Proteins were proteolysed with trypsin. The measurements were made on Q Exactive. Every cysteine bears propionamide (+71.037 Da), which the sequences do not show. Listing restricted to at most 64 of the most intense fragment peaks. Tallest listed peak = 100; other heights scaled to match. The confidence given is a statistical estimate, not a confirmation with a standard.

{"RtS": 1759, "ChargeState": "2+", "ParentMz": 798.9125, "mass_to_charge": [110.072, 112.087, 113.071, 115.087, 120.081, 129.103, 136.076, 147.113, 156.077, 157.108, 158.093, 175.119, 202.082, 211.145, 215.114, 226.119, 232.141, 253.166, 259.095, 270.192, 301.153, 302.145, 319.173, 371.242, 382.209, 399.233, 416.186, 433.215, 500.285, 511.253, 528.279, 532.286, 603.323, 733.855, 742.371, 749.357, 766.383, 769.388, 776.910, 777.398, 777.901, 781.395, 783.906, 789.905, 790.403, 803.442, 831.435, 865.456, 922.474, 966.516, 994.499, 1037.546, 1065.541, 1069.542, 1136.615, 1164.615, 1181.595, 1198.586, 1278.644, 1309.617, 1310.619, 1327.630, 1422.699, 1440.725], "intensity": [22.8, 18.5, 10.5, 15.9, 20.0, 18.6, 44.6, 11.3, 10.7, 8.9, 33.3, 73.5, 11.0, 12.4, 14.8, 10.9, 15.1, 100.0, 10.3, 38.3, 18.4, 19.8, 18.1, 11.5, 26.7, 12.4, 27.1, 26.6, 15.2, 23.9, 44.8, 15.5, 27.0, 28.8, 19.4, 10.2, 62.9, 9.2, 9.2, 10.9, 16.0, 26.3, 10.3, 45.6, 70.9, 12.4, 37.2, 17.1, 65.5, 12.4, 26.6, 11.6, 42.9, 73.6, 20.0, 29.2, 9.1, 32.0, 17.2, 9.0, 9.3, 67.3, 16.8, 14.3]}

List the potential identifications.
  LREEFGVYAVNSGR (99%)

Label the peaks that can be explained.
112.09 imm. R-NH3, 120.08 imm. F, 136.08 imm. Y, 157.11 y1-H2O, 158.09 y1-NH3, 175.12 y1, 202.08 internal-NS, 215.11 y2-NH3, 232.14 y2, 253.17 b2-NH3, 259.10 internal-EE, 270.19 b2, 301.15 internal-VNS, 302.15 y3-NH3, 319.17 y3, 371.24 a3, 382.21 b3-NH3, 399.23 b3, 416.19 y4-NH3, 433.22 y4, 500.29 a4, 511.25 b4-NH3, 528.28 b4, 532.29 y5, 603.32 y6, 733.86 y13-NH3^2+, 742.37 y13^2+, 749.36 y7-NH3, 766.38 y7, 789.91 p-H2O^2+, 790.40 p-NH3^2+, 803.44 a7, 831.44 b7, 865.46 y8, 922.47 y9, 994.50 b8, 1037.55 a9, 1065.54 b9, 1069.54 y10, 1136.62 a10, 1164.62 b10, 1198.59 y11, 1278.64 b11, 1309.62 y12-H2O, 1310.62 y12-NH3, 1327.63 y12, 1422.70 b13